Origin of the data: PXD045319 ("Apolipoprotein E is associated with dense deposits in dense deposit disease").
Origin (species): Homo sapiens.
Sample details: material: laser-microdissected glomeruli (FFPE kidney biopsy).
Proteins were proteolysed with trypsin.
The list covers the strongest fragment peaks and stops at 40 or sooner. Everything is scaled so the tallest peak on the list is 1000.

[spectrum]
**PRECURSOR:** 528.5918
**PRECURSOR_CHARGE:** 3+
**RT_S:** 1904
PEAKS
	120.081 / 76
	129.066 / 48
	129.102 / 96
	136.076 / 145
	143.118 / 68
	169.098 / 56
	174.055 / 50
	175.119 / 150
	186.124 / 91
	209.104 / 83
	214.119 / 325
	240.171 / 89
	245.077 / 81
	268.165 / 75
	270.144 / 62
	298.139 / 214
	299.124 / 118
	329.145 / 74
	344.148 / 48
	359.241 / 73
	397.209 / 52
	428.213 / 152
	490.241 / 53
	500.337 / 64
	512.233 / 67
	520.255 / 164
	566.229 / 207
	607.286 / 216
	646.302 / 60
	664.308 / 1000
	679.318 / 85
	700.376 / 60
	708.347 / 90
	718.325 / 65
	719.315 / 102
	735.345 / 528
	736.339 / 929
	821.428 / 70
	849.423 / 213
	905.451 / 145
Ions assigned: none made
Top hit: unassigned
Observed mass: 1582.754 Da